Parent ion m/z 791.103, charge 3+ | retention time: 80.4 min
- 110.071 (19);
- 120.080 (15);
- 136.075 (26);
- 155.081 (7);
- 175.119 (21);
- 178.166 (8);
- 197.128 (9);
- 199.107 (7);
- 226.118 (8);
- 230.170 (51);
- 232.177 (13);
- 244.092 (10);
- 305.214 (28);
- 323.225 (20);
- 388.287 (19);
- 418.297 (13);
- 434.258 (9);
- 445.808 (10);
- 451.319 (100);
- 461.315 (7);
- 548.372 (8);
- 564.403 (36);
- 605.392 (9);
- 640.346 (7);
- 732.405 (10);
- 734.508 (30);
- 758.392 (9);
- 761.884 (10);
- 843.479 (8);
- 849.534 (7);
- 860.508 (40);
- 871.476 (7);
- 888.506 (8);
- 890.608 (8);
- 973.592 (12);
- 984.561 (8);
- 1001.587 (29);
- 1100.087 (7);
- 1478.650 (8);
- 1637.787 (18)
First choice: [TMTpro]-RGPC[Carbamidomethyl]IIYNEDN[Deamidated]GIIK[TMTpro] (confidence 0.99)
Modified residues: a TMTpro tag on the N-terminus, carbamidomethylation on C4, deamidation on N11 and a TMTpro tag on K15
Formula: C92[13C]14H173N23[15N]4O31S
Bond coverage: 7 of 14
Assigned peaks:
- 110.071 (19) "?";
- 120.080 (15) "?";
- 136.075 (26) "imm. Y";
- 155.081 (7) "int(GP)";
- 175.119 (21) "?";
- 178.166 (8) "?";
- 197.128 (9) "?";
- 199.107 (7) "?";
- 226.118 (8) "?";
- 230.170 (51) "?";
- 232.177 (13) "?";
- 244.092 (10) "int(NE)";
- 305.214 (28) "whole tag";
- 323.225 (20) "?";
- 388.287 (19) "?";
- 418.297 (13) "?";
- 434.258 (9) "?";
- 445.808 (10) "?";
- 451.319 (100) "y1";
- 461.315 (7) "b1";
- 548.372 (8) "?";
- 564.403 (36) "y2";
- 605.392 (9) "?";
- 640.346 (7) "?";
- 732.405 (10) "?";
- 734.508 (30) "y4";
- 758.392 (9) "b4-NH3";
- 761.884 (10) "b10++";
- 843.479 (8) "?";
- 849.534 (7) "y5";
- 860.508 (40) "a5";
- 871.476 (7) "b5-NH3";
- 888.506 (8) "b5";
- 890.608 (8) "?";
- 973.592 (12) "a6";
- 984.561 (8) "b6-NH3";
- 1001.587 (29) "b6";
- 1100.087 (7) "?";
- 1478.650 (8) "?";
- 1637.787 (18) "b11"

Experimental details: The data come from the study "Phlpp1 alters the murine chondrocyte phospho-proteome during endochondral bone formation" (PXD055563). The biological material was derived from Mus musculus. The sample: material: chondrocytes; extract: total protein (unenriched); fraction: 04. The proteins had been digested by trypsin. Instrument used: Orbitrap Fusion Lumos.